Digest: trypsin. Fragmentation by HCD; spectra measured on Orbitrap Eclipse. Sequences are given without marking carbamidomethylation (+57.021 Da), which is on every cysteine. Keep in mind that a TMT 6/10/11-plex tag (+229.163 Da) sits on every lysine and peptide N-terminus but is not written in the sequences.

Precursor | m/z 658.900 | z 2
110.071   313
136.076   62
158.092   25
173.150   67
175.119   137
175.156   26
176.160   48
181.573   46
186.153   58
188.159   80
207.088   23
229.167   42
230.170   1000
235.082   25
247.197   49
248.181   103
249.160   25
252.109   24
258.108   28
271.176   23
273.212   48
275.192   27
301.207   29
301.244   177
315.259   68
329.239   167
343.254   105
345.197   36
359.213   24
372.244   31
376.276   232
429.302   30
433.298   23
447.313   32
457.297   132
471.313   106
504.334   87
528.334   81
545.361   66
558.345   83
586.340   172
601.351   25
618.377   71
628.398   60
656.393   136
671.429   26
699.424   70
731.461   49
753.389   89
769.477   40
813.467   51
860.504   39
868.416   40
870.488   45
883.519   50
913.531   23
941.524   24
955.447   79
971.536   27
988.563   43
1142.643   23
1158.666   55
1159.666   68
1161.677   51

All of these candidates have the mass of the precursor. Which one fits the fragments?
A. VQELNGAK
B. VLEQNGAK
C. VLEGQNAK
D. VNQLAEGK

A.

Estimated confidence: firm, 99%
Fragment annotation: 376.28 (y1) | 447.31 (y2) | 504.33 (y3) | 618.38 (y4) | 731.46 (y5) | 860.50 (y6) | 988.56 (y7) | 329.24 (b1) | 457.30 (b2) | 586.34 (b3) | 699.42 (b4) | 813.47 (b5) | 870.49 (b6) | 941.52 (b7) | 601.35 (y4-NH3) | 971.54 (y7-NH3) | 301.24 (a1) | 429.30 (a2) | 558.35 (a3) | 671.43 (a4) | 913.53 (a7) | 230.17 (whole tag)